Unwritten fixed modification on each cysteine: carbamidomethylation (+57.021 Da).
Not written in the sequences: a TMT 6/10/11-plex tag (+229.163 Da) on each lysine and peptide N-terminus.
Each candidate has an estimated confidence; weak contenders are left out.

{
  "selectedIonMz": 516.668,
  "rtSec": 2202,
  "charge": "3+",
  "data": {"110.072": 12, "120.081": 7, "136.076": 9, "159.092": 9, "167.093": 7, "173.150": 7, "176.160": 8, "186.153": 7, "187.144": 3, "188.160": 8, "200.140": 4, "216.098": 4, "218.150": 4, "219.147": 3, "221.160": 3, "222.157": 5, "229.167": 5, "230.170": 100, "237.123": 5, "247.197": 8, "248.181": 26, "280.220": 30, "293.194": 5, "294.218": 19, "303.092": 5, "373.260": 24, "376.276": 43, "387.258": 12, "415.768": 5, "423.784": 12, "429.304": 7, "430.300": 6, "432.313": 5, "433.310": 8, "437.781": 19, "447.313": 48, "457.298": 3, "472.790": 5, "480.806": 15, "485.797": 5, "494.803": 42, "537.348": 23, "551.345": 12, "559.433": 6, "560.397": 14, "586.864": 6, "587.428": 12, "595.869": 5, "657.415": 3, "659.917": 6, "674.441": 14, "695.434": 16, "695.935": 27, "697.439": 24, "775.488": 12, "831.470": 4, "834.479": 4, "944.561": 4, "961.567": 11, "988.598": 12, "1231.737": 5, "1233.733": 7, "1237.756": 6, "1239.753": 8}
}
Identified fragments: 376.276 y1, 447.313 y2, 560.397 y3, 674.441 y4, 775.488 y5, 961.567 y6, 587.428 b1, 294.218 b1^2+, 387.258 b2^2+, 437.781 b3^2+, 988.598 b4, 494.803 b4^2+, 551.345 b5^2+, 586.864 b6^2+, 429.304 y2-H2O, 657.415 y4-NH3, 485.797 b4-H2O^2+, 559.433 a1, 159.092 imm W, 230.170 cleaved tag
ID: KWTNIAK
P(correct): 99%
Molecular formula: C64[13C]12H125N14[15N]3O16
Species: Plasmodium falciparum
Order not fixed by the main ion series: none

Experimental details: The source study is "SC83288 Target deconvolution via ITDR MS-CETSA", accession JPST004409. Species of origin: Plasmodium falciparum. Sample conditions: run type: fraction series; material: live cells; treatment: SC83288 dose series and vehicle (DMSO); thermal challenge temperature: 37 °C; TMT channels: 10-point SC83288 concentration range and DMSO; fraction: 8. Digested with trypsin. For these measurements the instrument was Q Exactive and fragmentation was done by HCD.